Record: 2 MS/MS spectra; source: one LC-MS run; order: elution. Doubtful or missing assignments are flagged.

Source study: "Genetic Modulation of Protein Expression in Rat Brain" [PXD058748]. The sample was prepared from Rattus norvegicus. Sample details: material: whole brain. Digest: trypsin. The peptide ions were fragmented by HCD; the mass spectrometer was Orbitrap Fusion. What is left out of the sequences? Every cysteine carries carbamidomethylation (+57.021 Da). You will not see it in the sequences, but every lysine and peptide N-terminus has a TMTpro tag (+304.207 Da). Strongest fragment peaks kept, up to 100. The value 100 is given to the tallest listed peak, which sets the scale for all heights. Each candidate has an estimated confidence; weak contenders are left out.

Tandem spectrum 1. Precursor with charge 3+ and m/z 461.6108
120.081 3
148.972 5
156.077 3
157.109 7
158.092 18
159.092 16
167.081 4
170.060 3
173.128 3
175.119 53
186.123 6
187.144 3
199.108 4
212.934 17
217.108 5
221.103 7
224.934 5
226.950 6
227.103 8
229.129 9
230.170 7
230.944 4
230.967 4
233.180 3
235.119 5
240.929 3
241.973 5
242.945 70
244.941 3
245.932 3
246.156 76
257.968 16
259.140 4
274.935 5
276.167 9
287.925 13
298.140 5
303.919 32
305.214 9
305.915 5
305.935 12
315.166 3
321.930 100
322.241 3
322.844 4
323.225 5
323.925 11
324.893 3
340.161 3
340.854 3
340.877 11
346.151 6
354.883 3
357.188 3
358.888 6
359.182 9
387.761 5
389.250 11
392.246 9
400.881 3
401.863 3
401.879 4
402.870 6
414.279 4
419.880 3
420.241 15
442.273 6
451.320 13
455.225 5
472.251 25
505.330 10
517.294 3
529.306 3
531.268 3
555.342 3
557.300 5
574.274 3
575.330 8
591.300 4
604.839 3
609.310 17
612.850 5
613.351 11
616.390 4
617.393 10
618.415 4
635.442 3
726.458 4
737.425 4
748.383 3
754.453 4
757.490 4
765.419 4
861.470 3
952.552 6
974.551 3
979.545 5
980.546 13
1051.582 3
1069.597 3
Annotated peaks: 175.119 -> y1 +R, 246.156 -> y2 +A, 472.251 -> y4 +PE, 609.310 -> y5 +H, 392.246 -> b1 +S, 505.330 -> b2 +L, 618.415 -> b3 +L, 387.761 -> b4²⁺ +R, 157.109 -> y1-H2O, 158.092 -> y1-NH3, 229.129 -> y2-NH3, 357.188 -> y3-H2O, 455.225 -> y4-NH3, 591.300 -> y5-H2O, 748.383 -> y6-NH3, 861.470 -> y7-NH3, 974.551 -> y8-NH3, 757.490 -> b4-NH3, 298.140 -> PEA internal, 305.214 -> cleaved tag
Best match: SLLRHPEAR
Posterior probability: 95%

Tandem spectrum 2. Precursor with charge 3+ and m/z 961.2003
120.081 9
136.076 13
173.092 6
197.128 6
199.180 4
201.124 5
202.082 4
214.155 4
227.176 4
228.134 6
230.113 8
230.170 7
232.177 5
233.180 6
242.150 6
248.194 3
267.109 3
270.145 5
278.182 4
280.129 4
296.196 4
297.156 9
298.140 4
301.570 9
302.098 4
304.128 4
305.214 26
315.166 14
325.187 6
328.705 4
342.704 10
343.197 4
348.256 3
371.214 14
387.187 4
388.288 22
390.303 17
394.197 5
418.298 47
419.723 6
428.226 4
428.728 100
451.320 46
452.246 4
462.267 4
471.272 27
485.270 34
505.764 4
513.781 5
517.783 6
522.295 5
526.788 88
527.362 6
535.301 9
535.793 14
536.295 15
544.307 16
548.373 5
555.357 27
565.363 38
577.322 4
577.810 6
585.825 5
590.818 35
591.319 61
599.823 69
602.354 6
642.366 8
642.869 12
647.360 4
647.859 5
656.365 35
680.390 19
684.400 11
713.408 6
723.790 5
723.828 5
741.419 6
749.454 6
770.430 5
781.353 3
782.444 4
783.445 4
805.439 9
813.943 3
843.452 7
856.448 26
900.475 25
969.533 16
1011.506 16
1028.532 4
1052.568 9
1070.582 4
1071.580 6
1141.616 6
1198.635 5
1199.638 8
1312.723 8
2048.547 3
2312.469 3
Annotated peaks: 451.320 -> y1 +K, 713.408 -> y3 +FD, 418.298 -> b1 +L, 555.357 -> b2 +H, 278.182 -> b2²⁺, 328.705 -> b3²⁺ +T, 471.272 -> b5²⁺ +ER, 1070.582 -> b6 +E, 535.793 -> b6²⁺, 462.267 -> b5-H2O²⁺, 1052.568 -> b6-H2O, 526.788 -> b6-H2O²⁺, 390.303 -> a1, 527.362 -> a2, 120.081 -> Imm-F, 136.076 -> Imm-Y, 305.214 -> cleaved tag, 536.295 -> b6²⁺+i
Best match: LHTEREPYKYNEFDK
Posterior probability: 35%